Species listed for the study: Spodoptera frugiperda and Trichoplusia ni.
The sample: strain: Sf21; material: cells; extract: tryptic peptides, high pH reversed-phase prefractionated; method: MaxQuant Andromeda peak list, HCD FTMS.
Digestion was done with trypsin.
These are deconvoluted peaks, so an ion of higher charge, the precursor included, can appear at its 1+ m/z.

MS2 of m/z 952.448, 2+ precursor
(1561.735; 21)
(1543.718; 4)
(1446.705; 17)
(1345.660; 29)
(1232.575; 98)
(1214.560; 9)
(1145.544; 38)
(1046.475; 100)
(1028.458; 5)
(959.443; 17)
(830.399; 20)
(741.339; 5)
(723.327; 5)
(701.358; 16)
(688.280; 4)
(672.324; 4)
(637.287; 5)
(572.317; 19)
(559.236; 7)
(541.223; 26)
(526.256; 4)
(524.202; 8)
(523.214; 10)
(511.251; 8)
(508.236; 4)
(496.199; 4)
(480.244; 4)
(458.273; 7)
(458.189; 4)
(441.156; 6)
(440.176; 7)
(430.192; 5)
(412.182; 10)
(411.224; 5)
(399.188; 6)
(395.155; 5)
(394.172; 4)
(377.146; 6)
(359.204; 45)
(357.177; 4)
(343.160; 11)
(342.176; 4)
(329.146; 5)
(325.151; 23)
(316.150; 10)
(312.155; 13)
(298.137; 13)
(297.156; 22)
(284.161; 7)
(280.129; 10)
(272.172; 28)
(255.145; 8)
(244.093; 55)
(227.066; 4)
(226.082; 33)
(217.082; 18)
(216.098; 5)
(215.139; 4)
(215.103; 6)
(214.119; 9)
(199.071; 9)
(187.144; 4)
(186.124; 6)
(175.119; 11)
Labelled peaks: y1 at 175.119, internal NV-CO at 186.124, internal TL-CO at 187.144, internal DT-H2O at 199.071, internal NV at 214.119, internal VD at 215.103, internal TL at 215.139, a2 at 216.098, internal DT at 217.082, b2-H2O at 226.082, b2-NH3 at 227.066, b2 at 244.093, y2-NH3 at 255.145, y2 at 272.172, internal VSP at 284.161, internal VDT-H2O at 298.137, internal VDT at 316.150, b3-H2O at 325.151, internal NVD at 329.146, y3-NH3 at 342.176, b3 at 343.160, y3 at 359.204, a4 at 430.192, b4-H2O at 440.176, b4 at 458.189, y4 at 458.273, b5-H2O at 541.223, b5 at 559.236, y5 at 572.317, b6 at 672.324, y6 at 701.358, b7-H2O at 741.339, y7 at 830.399, y8 at 959.443, y9-H2O at 1028.458, y9 at 1046.475, y10 at 1145.544, y11-H2O at 1214.560, y11 at 1232.575, y12 at 1345.660, y13 at 1446.705, y14-H2O at 1543.718, y14 at 1561.735
Peptide: ENVDTLSVSEEENVSPR
Posterior probability: 0.99
Runners-up: none close
Mods: none; Calculated monoisotopic mass: 1902.8807 Da; Matched intensity: 84%; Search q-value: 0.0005; Neutral mass: 1902.881 Da; Residues whose order the peaks leave open: E1-N2